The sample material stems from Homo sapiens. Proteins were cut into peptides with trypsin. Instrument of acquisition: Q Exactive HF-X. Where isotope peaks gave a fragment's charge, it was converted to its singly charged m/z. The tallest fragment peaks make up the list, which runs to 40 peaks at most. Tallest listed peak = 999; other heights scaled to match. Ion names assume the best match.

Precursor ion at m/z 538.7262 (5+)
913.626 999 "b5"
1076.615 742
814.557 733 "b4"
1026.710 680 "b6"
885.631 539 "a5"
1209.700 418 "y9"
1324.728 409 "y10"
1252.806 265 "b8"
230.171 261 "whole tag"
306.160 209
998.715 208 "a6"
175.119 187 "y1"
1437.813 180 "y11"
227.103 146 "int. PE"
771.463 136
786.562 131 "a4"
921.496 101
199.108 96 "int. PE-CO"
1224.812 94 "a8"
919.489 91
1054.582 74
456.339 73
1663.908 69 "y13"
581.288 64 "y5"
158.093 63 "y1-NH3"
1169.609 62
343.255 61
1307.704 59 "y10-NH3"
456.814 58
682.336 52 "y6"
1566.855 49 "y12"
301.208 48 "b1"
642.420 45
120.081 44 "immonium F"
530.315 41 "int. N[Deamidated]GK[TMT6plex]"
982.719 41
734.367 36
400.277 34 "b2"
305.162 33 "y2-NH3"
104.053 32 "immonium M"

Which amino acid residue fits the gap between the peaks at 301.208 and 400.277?
That is a gap of 99.069, so it matches valine (V) (residue mass 99.068).

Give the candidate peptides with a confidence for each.
[TMT6plex]-AVGK[TMT6plex]VIPELN[Deamidated]GK[TMT6plex]LTGMAFR (confident, 98%)

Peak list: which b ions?
b1, b2, b4, b5, b6 and b8.

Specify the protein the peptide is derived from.
Glyceraldehyde-3-phosphate dehydrogenase (GAPDH, P04406), residues 216 to 234.

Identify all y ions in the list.
y1, y5, y6, y9, y10, y11, y12 and y13.